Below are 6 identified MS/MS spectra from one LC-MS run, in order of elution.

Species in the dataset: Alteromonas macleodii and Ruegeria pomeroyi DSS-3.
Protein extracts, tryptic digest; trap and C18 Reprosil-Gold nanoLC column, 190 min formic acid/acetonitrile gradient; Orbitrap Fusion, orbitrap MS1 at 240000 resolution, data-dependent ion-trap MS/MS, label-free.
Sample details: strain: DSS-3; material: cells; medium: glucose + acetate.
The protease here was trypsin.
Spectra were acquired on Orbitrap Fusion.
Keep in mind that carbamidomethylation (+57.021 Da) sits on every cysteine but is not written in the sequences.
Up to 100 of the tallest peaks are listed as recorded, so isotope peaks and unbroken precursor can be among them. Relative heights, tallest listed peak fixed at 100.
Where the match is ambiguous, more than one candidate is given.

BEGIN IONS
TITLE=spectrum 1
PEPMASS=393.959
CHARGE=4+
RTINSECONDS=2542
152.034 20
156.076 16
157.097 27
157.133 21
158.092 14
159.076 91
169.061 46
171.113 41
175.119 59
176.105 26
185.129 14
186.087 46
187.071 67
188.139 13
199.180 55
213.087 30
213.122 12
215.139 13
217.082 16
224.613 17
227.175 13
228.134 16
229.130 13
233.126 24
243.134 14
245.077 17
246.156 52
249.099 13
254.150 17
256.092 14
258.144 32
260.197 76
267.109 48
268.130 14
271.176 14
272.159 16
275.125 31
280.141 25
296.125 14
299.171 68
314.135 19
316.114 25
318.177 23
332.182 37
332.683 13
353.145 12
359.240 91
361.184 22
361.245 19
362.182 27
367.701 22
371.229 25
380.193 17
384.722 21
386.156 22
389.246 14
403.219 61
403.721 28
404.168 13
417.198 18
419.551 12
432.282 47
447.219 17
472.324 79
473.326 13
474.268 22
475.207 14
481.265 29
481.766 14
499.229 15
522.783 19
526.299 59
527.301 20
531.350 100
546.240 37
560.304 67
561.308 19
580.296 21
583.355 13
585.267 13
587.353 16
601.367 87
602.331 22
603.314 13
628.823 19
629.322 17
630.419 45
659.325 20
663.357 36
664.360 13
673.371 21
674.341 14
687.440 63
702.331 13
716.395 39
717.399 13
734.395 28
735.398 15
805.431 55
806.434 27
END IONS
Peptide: IGQPDTGVAAHHELK
P(correct): 0.99
Next best: n/a
Molecular formula: C68H109N21O22 | Monoisotopic mass: 1571.8056 Da | Matched intensity: 34%
Ions assigned: 260.20 = y2, 526.30 = y4, 176.11 = y4^3+, 663.36 = y5, 332.18 = y5^2+, 734.40 = y6, 367.70 = y6^2+, 805.43 = y7, 403.22 = y7^2+, 481.27 = y9^2+, 171.11 = b2, 299.17 = b3, 371.23 = y3-H2O, 522.78 = y10-H2O^2+, 580.30 = y11-H2O^2+, 628.82 = y12-H2O^2+, 271.18 = a3, 228.13 = internal GVA, 258.14 = internal TGV, 280.14 = internal AAH, 296.13 = internal PDT-H2O, 314.14 = internal PDT, 362.18 = internal HEL-H2O, 380.19 = internal HEL, 386.16 = internal HHE-H2O, 404.17 = internal HHE, 417.20 = internal AAHH, 475.21 = internal AHHE, 332.68 = y5^2+ isotope, 403.72 = y7^2+ isotope, 481.77 = y9^2+ isotope, 527.30 = y4 isotope, 629.32 = y12-H2O^2+ isotope, 664.36 = y5 isotope, 735.40 = y6 isotope, 806.43 = y7 isotope

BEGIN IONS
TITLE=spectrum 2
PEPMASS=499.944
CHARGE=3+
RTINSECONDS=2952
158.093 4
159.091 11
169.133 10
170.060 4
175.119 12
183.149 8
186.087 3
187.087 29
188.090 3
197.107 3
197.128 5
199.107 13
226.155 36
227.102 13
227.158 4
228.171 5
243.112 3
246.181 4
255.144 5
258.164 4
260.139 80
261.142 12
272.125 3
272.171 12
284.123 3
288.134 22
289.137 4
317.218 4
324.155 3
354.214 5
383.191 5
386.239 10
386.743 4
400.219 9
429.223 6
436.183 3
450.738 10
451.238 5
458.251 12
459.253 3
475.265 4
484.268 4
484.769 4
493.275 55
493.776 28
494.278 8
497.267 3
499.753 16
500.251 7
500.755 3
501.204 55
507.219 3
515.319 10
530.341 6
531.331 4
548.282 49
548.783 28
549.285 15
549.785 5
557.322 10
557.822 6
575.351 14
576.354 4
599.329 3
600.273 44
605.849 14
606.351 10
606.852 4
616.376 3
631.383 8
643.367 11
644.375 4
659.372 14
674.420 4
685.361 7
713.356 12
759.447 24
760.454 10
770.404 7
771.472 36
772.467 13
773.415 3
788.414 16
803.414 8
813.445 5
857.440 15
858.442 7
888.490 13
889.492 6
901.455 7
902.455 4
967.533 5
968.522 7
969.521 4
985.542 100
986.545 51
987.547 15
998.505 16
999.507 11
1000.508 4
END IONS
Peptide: TWPKPEGATNLRK
P(correct): 0.99
Next best: n/a
Molecular formula: C67H108N20O19 | Monoisotopic mass: 1496.8100 Da | Matched intensity: 42%
Ions assigned: 530.34 = y4, 631.38 = y5, 759.45 = y7, 888.49 = y8, 985.54 = y9, 493.28 = y9^2+, 557.32 = y10^2+, 605.85 = y11^2+, 288.13 = b2, 967.53 = y9-H2O, 968.52 = y9-NH3, 484.27 = y9-H2O^2+, 260.14 = a2, 284.12 = internal PEG, 400.22 = internal ATNL, 159.09 = immonium W, 261.14 = a2 isotope, 289.14 = b2 isotope, 484.77 = y9-H2O^2+ isotope, 493.78 = y9^2+ isotope, 494.28 = y9^2+ 2nd isotope, 557.82 = y10^2+ isotope, 606.35 = y11^2+ isotope, 606.85 = y11^2+ 2nd isotope, 760.45 = y7 isotope, 889.49 = y8 isotope, 969.52 = y9-NH3 isotope, 986.55 = y9 isotope, 987.55 = y9 2nd isotope

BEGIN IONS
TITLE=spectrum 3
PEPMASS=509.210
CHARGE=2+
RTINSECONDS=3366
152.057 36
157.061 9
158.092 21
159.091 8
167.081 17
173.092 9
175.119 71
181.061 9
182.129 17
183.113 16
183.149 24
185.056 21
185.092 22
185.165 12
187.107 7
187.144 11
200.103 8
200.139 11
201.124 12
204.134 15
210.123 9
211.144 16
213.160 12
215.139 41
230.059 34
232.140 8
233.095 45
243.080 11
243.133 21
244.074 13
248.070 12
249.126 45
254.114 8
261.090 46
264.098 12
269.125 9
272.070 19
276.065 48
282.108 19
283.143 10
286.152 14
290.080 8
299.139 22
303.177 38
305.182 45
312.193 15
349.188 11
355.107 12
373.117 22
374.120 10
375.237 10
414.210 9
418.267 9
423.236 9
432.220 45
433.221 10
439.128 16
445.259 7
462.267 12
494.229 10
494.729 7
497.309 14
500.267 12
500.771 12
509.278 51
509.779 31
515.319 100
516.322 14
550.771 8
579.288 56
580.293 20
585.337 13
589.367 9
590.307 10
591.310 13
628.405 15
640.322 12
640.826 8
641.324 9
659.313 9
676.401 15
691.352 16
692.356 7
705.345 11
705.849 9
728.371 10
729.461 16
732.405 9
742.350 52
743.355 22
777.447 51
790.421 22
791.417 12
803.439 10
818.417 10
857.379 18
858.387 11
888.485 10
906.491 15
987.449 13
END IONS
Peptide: CDYFEAGR
P(correct): 0.99
Next best: n/a
Molecular formula: C43H60N12O15S | Monoisotopic mass: 1016.4022 Da | Matched intensity: 25%
Ions assigned: 175.12 = y1, 232.14 = y2, 303.18 = y3, 432.22 = y4, 579.29 = y5, 742.35 = y6, 857.38 = y7, 276.07 = b2, 439.13 = b3, 158.09 = y1-NH3, 286.15 = y3-NH3, 414.21 = y4-H2O, 248.07 = a2, 433.22 = y4 isotope, 580.29 = y5 isotope, 743.36 = y6 isotope, 858.39 = y7 isotope
Looks chimeric with: ECTLPLTGK/2 at m/z 509.77, with 204.13 = y2, 290.08 = b2, 305.18 = y3, 418.27 = y4, 515.32 = y5, 628.41 = y6

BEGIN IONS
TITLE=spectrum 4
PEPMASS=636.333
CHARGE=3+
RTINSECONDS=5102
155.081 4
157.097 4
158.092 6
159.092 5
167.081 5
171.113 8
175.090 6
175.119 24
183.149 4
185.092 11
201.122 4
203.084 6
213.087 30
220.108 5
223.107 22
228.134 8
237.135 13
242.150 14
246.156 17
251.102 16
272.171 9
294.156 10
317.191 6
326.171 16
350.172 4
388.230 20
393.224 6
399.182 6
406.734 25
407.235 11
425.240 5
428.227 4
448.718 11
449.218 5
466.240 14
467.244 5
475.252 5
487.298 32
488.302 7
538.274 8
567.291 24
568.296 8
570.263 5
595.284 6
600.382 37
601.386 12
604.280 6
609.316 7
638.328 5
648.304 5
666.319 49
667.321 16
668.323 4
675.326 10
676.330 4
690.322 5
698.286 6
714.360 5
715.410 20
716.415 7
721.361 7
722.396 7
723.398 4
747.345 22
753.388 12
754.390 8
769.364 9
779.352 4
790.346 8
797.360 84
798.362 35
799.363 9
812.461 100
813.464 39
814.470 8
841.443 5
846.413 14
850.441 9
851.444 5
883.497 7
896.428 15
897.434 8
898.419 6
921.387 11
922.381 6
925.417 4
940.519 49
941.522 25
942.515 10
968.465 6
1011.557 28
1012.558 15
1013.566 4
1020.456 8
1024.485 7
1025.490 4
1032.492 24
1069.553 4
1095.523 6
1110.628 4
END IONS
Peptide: VHGVSDAMVAGAPDIVAAAR
P(correct): 0.99
Next best: n/a
Molecular formula: C81H135N25O26S | Monoisotopic mass: 1905.9731 Da | Matched intensity: 74%
Ions assigned: 175.12 = y1, 246.16 = y2, 317.19 = y3, 388.23 = y4, 487.30 = y5, 600.38 = y6, 715.41 = y7, 812.46 = y8, 406.73 = y8^2+, 883.50 = y9, 940.52 = y10, 1011.56 = y11, 1110.63 = y12, 237.14 = b2, 294.16 = b3, 393.22 = b4, 595.28 = b6, 666.32 = b7, 797.36 = b8, 399.18 = b8^2+, 896.43 = b9, 448.72 = b9^2+, 1024.49 = b11, 1095.52 = b12, 158.09 = y1-NH3, 648.30 = b7-H2O, 779.35 = b8-H2O, 567.29 = a6, 638.33 = a7, 769.36 = a8, 157.10 = internal GV, 171.11 = internal VA, 175.09 = internal AM-CO, 185.09 = internal PD-CO, 203.08 = internal AM, 213.09 = internal PD, 228.13 = internal VAG, 242.15 = internal VAA, 326.17 = internal PDI, 425.24 = internal PDIV, 407.24 = y8^2+ isotope, 449.22 = b9^2+ isotope, 488.30 = y5 isotope, 568.30 = a6 isotope, 601.39 = y6 isotope, 667.32 = b7 isotope, 668.32 = b7 2nd isotope, 716.42 = y7 isotope, 798.36 = b8 isotope, 799.36 = b8 2nd isotope, 813.46 = y8 isotope, 814.47 = y8 2nd isotope, 897.43 = b9 isotope, 941.52 = y10 isotope, 1012.56 = y11 isotope, 1013.57 = y11 2nd isotope, 1025.49 = b11 isotope
Looks chimeric with: SYVMDAWGDAR/2 at m/z 635.78, with 251.10 = b2, 350.17 = b3, 604.28 = y5, 790.35 = y7, 921.39 = y8, 1020.46 = y9

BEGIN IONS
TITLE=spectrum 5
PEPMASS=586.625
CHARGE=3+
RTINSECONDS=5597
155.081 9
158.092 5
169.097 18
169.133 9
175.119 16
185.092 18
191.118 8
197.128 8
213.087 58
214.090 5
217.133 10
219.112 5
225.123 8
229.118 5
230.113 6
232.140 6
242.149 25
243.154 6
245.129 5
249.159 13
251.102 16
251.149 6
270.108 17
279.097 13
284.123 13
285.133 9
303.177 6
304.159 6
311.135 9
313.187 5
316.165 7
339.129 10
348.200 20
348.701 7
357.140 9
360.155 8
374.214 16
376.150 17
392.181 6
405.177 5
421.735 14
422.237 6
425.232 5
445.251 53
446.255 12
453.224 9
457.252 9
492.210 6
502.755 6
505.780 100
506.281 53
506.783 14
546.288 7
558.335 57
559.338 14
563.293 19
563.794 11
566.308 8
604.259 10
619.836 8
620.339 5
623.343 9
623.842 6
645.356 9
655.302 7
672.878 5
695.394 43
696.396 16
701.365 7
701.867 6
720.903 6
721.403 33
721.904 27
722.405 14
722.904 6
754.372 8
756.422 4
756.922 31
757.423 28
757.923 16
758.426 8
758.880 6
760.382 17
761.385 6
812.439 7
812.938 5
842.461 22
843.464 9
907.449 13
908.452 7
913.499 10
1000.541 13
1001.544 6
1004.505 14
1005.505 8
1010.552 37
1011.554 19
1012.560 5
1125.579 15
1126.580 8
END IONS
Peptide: SGPDYIDPAFHLAAAGR
P(correct): 0.99
Next best: n/a
Molecular formula: C79H116N22O24 | Monoisotopic mass: 1756.8533 Da | Matched intensity: 67%
Ions assigned: 175.12 = y1, 232.14 = y2, 303.18 = y3, 374.21 = y4, 445.25 = y5, 558.34 = y6, 695.39 = y7, 348.20 = y7^2+, 842.46 = y8, 421.74 = y8^2+, 913.50 = y9, 457.25 = y9^2+, 1010.55 = y10, 505.78 = y10^2+, 1125.58 = y11, 563.29 = y11^2+, 619.84 = y12^2+, 701.37 = y13^2+, 758.88 = y14^2+, 357.14 = b4, 158.09 = y1-NH3, 339.13 = b4-H2O, 155.08 = internal GP, 169.10 = internal PA, 185.09 = internal PD-CO, 191.12 = internal AF-CO, 213.09 = internal PD, 219.11 = internal AF, 229.12 = internal ID, 251.10 = internal DY-CO, 251.15 = internal HL, 270.11 = internal GPD, 279.10 = internal DY, 284.12 = internal DPA, 285.13 = internal FH, 316.17 = internal PAF, 376.15 = internal PDY, 392.18 = internal DYI, 453.22 = internal PAFH, 566.31 = internal PAFHL, 604.26 = internal PDYID, 214.09 = internal PD isotope, 348.70 = y7^2+ isotope, 422.24 = y8^2+ isotope, 446.26 = y5 isotope, 506.28 = y10^2+ isotope, 506.78 = y10^2+ 2nd isotope, 559.34 = y6 isotope, 563.79 = y11^2+ isotope, 620.34 = y12^2+ isotope, 696.40 = y7 isotope, 701.87 = y13^2+ isotope, 843.46 = y8 isotope, 1011.55 = y10 isotope, 1012.56 = y10 2nd isotope, 1126.58 = y11 isotope

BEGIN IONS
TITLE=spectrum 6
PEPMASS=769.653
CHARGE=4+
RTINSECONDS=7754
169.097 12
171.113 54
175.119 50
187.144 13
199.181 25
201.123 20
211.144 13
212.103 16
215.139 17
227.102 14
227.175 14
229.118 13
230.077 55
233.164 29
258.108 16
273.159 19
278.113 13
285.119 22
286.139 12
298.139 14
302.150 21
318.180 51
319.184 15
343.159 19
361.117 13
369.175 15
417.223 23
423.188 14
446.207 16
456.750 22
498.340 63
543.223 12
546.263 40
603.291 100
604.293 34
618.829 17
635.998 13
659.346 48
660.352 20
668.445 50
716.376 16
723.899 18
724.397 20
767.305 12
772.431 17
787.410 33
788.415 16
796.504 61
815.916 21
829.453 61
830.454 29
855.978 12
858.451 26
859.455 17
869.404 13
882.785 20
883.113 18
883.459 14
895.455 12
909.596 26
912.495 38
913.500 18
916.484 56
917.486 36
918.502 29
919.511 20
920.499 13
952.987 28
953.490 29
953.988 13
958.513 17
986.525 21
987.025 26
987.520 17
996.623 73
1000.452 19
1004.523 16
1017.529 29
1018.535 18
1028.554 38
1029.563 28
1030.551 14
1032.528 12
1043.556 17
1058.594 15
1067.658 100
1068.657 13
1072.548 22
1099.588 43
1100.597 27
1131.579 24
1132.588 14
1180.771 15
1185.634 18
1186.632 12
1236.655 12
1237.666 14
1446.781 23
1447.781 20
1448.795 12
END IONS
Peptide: VAFLGDMKELGPEELPLHAGLAALPAMER
P(correct): 0.90
Next best: n/a
Molecular formula: C138H223N35O40S2 | Monoisotopic mass: 3074.5933 Da | Matched intensity: 31%
Ions assigned: 175.12 = y1, 603.29 = y5, 302.15 = y5^2+, 716.38 = y6, 787.41 = y7, 858.45 = y8, 1028.55 = y10, 1099.59 = y11, 1236.66 = y12, 618.83 = y12^2+, 1446.78 = y14, 723.90 = y14^2+, 986.53 = y19^2+, 171.11 = b2, 318.18 = b3, 286.14 = internal LGD, 319.18 = b3 isotope, 604.29 = y5 isotope, 724.40 = y14^2+ isotope, 788.42 = y7 isotope, 859.46 = y8 isotope, 987.03 = y19^2+ isotope, 987.52 = y19^2+ 2nd isotope, 1029.56 = y10 isotope, 1100.60 = y11 isotope, 1237.67 = y12 isotope, 1447.78 = y14 isotope, 1448.80 = y14 2nd isotope